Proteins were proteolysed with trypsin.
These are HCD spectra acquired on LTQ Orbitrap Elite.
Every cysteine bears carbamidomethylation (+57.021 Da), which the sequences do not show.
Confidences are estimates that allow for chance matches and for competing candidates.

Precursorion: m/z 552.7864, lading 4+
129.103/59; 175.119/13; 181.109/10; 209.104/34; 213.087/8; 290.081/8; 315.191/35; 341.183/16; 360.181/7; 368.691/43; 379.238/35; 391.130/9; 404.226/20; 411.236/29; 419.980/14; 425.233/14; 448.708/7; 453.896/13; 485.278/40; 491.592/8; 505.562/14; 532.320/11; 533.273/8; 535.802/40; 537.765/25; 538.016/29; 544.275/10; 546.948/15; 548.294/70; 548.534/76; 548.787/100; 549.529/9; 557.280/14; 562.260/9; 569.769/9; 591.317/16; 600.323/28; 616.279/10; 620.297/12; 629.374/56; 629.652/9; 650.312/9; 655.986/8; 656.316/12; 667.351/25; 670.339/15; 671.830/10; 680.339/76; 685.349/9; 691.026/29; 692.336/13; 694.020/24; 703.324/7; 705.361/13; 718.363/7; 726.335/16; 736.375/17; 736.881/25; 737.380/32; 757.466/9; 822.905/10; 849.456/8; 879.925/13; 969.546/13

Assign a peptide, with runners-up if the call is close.
#1 HALKNGDICETPDKPKGTAR (0.99)

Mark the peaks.
- y1, 175.119
- a2, 181.109
- b2, 209.104
- int(PD), 213.087
- int(CE), 290.081
- y6^2, 315.191
- int(PDK), 341.183
- b7-NH3^2, 360.181
- b7^2, 368.691
- y7^2, 379.238
- int(CET), 391.130
- y4, 404.226
- b8^2, 425.233
- y12^3, 453.896
- y9^2, 485.278
- y13^3, 491.592
- y5, 532.320
- y10^2, 535.802
- p-NH3^4, 548.534
- p-NH3^4 iso1, 548.787
- b10^2, 569.769
- y11-H2O^2, 591.317
- y11^2, 600.323
- b11^2, 620.297
- y6, 629.374
- y17^3, 629.652
- y18^3, 667.351
- y12-NH3^2, 671.830
- y12^2, 680.339
- y19^3, 691.026
- b7-H2O, 718.363
- b13^2, 726.335
- b7, 736.375
- y13^2, 736.881
- y13^2 iso1, 737.380
- y7, 757.466
- y15^2, 822.905
- b8, 849.456
- y16^2, 879.925
- y9, 969.546

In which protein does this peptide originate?
Survival motor neuron protein (Smn1, P97801), residues 49 to 68 (shared; other genes: 1).

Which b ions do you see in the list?
b2, b7, b8, b10, b11 and b13.